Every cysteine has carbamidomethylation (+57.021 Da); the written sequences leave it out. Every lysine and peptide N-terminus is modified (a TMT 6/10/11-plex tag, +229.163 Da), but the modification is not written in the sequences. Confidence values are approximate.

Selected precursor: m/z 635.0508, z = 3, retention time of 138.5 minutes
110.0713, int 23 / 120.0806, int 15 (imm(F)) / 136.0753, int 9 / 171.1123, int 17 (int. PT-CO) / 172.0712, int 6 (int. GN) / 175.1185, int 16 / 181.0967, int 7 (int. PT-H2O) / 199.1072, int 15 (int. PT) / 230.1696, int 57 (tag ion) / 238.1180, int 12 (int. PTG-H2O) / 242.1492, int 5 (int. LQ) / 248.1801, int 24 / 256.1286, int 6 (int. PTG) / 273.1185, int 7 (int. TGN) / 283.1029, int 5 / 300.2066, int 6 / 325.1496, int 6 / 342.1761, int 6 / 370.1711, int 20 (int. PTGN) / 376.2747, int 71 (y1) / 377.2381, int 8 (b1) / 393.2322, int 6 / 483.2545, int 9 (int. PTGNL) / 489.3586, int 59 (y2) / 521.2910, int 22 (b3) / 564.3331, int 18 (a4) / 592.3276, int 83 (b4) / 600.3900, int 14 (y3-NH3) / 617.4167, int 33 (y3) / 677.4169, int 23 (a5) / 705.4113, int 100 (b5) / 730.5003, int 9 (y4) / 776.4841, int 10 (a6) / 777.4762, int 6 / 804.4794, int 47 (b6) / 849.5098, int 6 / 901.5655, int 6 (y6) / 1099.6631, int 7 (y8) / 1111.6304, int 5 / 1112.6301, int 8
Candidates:
* FGSALVPTGNLQLK (prob. 99%)
Modified residues: only the fixed ones
Monoisotopic mass: 1902.1344 Da
Mass error: -2.0 ppm
Matched intensity: 84%
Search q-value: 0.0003
From protein: Queuine tRNA-ribosyltransferase catalytic subunit 1 (Qtrt1, Q9JMA2)
Protein positions: 289-302
Organism: Mus musculus
Measured neutral mass: 1902.131 Da

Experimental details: Derived from Mus musculus. The sample: material: primary lung fibroblasts; tmt channels: control, hypoosmotic, hyperosmotic, low temperature, high temperature (duplicates) mixed in one run. Digested with trypsin. The fragmentation method was HCD, and the measurements were made on Q Exactive.